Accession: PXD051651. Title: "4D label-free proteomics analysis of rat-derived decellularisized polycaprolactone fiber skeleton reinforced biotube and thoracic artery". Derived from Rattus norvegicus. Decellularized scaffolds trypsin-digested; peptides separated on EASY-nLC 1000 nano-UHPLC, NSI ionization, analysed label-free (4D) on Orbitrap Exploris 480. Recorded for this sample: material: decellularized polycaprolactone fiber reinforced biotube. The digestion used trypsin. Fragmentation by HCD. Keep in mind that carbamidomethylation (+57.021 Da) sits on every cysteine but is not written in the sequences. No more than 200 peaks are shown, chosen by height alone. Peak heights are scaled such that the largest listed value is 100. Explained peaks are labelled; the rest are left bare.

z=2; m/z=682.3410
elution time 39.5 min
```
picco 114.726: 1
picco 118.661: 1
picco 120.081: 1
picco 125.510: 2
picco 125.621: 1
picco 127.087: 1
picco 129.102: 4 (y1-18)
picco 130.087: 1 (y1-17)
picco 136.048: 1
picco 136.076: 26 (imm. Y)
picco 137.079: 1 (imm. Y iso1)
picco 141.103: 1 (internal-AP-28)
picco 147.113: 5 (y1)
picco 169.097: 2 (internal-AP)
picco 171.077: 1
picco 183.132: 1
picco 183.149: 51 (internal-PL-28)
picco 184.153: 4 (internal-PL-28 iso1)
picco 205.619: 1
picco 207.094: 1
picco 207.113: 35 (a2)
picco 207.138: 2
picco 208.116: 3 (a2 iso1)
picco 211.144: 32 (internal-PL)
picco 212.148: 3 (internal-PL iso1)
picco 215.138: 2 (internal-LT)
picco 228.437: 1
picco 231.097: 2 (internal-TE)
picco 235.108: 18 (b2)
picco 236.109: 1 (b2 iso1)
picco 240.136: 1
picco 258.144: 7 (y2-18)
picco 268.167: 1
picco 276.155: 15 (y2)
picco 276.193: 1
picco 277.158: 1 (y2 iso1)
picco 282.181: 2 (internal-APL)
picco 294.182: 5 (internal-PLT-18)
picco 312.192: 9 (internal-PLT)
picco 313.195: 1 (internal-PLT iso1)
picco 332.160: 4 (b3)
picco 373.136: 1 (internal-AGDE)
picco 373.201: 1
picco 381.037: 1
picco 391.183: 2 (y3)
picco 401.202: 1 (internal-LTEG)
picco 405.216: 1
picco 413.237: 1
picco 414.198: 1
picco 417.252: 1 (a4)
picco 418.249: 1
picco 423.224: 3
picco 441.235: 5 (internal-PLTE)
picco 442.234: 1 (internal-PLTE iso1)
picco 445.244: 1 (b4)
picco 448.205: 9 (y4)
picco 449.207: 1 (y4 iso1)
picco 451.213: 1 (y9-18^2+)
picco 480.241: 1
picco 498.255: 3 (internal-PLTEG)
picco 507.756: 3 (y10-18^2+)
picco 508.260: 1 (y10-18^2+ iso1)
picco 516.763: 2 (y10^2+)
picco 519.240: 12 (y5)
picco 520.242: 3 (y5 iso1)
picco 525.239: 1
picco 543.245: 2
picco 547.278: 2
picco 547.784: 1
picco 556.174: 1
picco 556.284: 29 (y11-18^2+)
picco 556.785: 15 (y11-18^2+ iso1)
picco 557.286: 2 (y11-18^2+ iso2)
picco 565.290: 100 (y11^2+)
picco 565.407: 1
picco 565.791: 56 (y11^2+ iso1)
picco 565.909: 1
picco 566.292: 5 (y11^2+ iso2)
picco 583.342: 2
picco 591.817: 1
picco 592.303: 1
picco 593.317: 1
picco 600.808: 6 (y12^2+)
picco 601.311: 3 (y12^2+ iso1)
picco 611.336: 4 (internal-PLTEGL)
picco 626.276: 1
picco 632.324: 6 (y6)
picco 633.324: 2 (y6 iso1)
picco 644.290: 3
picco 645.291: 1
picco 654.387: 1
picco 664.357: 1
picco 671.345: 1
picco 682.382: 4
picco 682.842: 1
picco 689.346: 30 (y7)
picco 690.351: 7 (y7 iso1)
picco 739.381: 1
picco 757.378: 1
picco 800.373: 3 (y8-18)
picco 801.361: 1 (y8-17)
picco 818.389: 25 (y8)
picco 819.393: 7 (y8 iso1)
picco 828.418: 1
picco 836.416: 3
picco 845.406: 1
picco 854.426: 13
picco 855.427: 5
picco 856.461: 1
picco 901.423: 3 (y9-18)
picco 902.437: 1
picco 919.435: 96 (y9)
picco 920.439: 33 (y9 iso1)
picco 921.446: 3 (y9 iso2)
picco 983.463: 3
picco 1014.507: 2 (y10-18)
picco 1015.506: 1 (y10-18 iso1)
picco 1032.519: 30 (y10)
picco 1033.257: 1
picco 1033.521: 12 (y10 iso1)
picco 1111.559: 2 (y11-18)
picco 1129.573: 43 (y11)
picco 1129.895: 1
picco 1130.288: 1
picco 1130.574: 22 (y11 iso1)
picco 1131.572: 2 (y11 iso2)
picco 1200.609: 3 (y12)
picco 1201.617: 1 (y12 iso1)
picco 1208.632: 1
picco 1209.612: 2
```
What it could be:
#1 YAPLTEGLAGDEK - firm
Modifications: none | Elemental formula: C60H94N14O22 | Theoretical neutral mass: 1362.6667 Da | Mass error: +0.5 ppm | Share of listed intensity explained: 91% | Bond coverage: 12 of 12 | Residues whose order the peaks leave open: none